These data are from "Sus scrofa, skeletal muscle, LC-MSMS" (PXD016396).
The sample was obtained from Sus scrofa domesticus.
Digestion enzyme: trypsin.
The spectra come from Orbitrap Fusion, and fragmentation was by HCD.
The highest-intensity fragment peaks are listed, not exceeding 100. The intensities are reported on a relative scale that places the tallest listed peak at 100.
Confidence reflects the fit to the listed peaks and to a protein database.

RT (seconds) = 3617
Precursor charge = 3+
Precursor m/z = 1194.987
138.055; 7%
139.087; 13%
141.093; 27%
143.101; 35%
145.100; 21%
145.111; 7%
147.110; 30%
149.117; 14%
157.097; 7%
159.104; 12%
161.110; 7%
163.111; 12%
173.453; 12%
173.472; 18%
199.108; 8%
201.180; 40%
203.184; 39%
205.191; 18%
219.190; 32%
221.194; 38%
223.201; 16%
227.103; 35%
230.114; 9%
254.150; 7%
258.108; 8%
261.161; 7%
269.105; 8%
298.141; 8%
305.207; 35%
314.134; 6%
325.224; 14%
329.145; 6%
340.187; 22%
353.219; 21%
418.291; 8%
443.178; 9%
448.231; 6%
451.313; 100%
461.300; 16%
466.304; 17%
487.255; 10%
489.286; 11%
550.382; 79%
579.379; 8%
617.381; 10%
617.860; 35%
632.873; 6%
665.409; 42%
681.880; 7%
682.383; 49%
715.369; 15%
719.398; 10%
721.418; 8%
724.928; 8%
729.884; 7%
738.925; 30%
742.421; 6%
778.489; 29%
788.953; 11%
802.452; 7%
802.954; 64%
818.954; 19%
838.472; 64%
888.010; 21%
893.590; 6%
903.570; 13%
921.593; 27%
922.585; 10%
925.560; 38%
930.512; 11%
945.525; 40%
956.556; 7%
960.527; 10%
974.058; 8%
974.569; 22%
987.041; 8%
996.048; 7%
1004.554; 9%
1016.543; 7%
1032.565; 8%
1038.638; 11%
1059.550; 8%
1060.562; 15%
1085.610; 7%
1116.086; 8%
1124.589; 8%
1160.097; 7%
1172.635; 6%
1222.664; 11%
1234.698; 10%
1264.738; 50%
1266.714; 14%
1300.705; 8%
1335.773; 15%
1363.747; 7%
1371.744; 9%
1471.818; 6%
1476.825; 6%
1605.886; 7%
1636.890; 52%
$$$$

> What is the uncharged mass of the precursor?
M = (m/z − 1.00728) × 3 = 3581.939 Da.

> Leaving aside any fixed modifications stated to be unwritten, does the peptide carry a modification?
Reportable modification: yes; an iTRAQ 8-plex tag on the N-terminus, an iTRAQ 8-plex tag on K3 and an iTRAQ 8-plex tag on K24.

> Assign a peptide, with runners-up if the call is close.
[iTRAQ8plex]-PSK[iTRAQ8plex]PTDEIQAVDTQEAPEIFLDVK[iTRAQ8plex] (high)

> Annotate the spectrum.
199.108 (int PT) | 227.103 (int PE) | 230.114 (int TQ) | 258.108 (int QE) | 261.161 (int IF) | 314.134 (int PTD) | 329.145 (int QEA) | 340.187 (int PEI) | 451.313 (y(1)) | 461.300 (b(3)^2) | 487.255 (int PEIF) | 550.382 (y(2)) | 617.860 (b(6)^2) | 632.873 (y(8)^2) | 665.409 (y(3)) | 682.383 (b(7)^2) | 738.925 (b(8)^2) | 778.489 (y(4)) | 802.954 (b(9)^2) | 838.472 (b(10)^2) | 888.010 (b(11)^2) | 893.590 (a(3)) | 921.593 (b(3)) | 925.560 (y(5)) | 945.525 (b(12)^2) | 987.041 (b(13)-H2O^2) | 996.048 (b(13)^2) | 1038.638 (y(6)) | 1116.086 (b(15)-NH3^2) | 1124.589 (b(15)^2) | 1160.097 (b(16)^2) | 1264.738 (y(8)) | 1335.773 (y(9)) | 1363.747 (b(7))

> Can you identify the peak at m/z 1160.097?
m/z 1160.097 corresponds to b(16)^2, i.e. the first 16 residues (PSKPTDEIQAVDTQEA), charge 2+.

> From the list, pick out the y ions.
y1, y2, y3, y4, y5, y6, y8 and y9.

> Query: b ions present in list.
b3, b6, b7, b8, b9, b10, b11, b12, b13, b15 and b16.

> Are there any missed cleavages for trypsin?
None present.